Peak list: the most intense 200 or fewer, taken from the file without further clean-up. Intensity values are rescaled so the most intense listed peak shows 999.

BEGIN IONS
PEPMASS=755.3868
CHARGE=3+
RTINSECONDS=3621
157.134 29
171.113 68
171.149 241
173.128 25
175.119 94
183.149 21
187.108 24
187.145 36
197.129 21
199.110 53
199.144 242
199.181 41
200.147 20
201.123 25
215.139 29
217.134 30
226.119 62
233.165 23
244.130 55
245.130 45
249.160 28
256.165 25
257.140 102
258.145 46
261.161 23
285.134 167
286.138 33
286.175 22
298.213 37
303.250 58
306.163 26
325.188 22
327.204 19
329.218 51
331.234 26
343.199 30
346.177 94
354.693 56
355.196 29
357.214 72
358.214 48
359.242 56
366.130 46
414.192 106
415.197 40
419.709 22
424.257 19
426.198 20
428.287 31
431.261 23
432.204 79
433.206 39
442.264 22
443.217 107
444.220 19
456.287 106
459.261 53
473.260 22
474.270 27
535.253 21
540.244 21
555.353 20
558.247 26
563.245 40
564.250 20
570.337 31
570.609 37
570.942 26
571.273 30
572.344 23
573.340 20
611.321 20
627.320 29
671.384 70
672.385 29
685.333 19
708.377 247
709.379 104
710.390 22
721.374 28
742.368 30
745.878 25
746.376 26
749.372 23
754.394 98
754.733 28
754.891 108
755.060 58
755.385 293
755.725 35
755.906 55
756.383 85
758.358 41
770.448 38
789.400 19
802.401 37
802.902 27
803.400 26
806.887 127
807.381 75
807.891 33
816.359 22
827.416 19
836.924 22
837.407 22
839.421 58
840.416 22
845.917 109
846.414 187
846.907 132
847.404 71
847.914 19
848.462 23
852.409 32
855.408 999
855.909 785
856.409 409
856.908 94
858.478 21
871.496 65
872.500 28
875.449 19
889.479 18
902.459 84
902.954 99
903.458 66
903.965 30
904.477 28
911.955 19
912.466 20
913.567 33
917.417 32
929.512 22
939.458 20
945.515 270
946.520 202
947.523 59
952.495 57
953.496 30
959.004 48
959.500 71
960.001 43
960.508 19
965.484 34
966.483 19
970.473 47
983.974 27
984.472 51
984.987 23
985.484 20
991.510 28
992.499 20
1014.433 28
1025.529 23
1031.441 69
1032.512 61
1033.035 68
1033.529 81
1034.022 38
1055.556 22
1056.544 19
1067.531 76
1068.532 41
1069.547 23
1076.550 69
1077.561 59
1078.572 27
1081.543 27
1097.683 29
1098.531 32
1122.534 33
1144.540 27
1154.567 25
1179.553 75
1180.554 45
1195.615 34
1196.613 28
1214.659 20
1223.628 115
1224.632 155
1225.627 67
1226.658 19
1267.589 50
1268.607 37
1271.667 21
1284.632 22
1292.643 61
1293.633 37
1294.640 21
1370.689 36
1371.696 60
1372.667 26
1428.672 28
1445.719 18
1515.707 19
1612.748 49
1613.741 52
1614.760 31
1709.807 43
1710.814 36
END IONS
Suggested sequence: VVVSGLPPSGSWQDLK[Propionyl]DHMR (0.90)
Mods: propionylation on K16
Molecular formula: C100H158N28O30S
Explained intensity: 42%
Bonds covered: 15 of 19
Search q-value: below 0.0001
Protein: Serine/arginine-rich splicing factor 1 (SRSF1, Q07955)
Position in protein: 123-142
Species: Homo sapiens
Stretches of unproven order: S4-G5, G10-S11, D14-L15
Interpreted peaks: y1+ at 175.119 | y2+ at 306.163 | y3+ at 443.217 | y4+ at 558.247 | y5+ at 742.368 | y7+ at 970.473 | y8+ at 1098.531 | y9+ at 1284.632 | y11+ at 1428.672 | y12+ at 1515.707 | y12++ at 758.358 | y13+ at 1612.748 | y13++ at 806.887 | y14+ at 1709.807 | y14++ at 855.408 | y15++ at 911.955 | y17++ at 983.974 | b2+ at 199.144 | b3+ at 298.213 | b5+ at 442.264 | b6+ at 555.353 | y3-NH3+ at 426.198 | y4-H2O+ at 540.244 | y6-NH3++ at 419.709 | y9-NH3+ at 1267.589 | y14-H2O++ at 846.414 | b5-H2O+ at 424.257 | b17-H2O++ at 902.459 | a2+ at 171.149 | prec+++ at 755.385 | int(VSG-H2O) at 226.119 | int(VSG) at 244.130 | int(SGL) at 258.145 | int(VVS) at 286.175 | int(VVSG) at 343.199 | int(SGLP) at 355.196 | int(VSGL) at 357.214 | b2+ iso1 at 200.147 | y3+ iso1 at 444.220 | prec+++ iso1 at 755.725 | y13++ iso1 at 807.381 | y14++ iso1 at 855.909 | y14++ iso2 at 856.409 | y14++ iso3 at 856.908 | b17-H2O++ iso1 at 902.954 | b17-H2O++ iso2 at 903.458 | b17-H2O++ iso3 at 903.965 | y17++ iso1 at 984.472 | y13+ iso1 at 1613.741 | y14+ iso1 at 1710.814

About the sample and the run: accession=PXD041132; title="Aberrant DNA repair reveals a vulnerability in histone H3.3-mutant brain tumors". The sample material stems from Homo sapiens. Recorded for this sample: strain: U2OS; material: cells (histone gel bands from total extract). Cleavage enzyme: trypsin. Mass spectrometer: Q Exactive HF. Fragmentation method: HCD.